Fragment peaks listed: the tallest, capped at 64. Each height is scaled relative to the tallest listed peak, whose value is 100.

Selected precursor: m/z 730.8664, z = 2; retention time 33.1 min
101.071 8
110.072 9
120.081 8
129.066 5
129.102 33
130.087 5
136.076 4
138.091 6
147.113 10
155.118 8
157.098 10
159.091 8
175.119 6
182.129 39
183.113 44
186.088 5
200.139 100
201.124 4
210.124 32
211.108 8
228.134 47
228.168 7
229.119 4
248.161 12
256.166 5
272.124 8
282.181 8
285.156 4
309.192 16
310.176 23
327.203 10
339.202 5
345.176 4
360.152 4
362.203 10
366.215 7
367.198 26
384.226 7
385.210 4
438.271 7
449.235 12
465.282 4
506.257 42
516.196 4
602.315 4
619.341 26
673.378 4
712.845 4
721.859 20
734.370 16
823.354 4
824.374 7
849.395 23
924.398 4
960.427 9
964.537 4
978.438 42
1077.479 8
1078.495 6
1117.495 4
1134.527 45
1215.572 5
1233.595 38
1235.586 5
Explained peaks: 147.113 (y1 +K), 248.161 (y2 +T), 362.203 (y3 +N), 449.235 (y4 +S), 506.257 (y5 +G), 619.341 (y6 +I), 734.370 (y7 +D), 849.395 (y8 +D), 978.438 (y9 +E), 1134.527 (y11 +GV), 1233.595 (y12 +V), 228.134 (b2 +QV), 327.203 (b3 +V), 384.226 (b4 +G), 129.102 (y1-H2O), 130.087 (y1-NH3), 345.176 (y3-NH3), 602.315 (y6-NH3), 960.427 (y9-H2O), 1117.495 (y11-NH3), 210.124 (b2-H2O), 211.108 (b2-NH3), 309.192 (b3-H2O), 310.176 (b3-NH3), 366.215 (b4-H2O), 367.198 (b4-NH3), 465.282 (b5-H2O), 824.374 (b8-H2O), 101.071 (a1), 200.139 (a2), 721.859 (prec-H2O^2), 157.098 (internal VG), 201.124 (internal VE-CO), 229.119 (internal VE), 256.166 (internal VVG), 360.152 (internal GSNT), 385.210 (internal VGVE)
Proposed peptides:
* QVVGVEDDIGSNTK, confident
Modifications: none; Elemental formula: C60H101N17O25; Theoretical neutral mass: 1459.7155 Da; Intensity explained: 75%; Cleavages seen: 12 of 13; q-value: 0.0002; Neutral mass: 1459.718 Da

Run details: Sampled organism(s): Sus scrofa domesticus. The sample: material: decellularized heart extracellular matrix hydrogel. Digestion: trypsin. For these measurements the instrument was Q Exactive HF and fragmentation was done by HCD.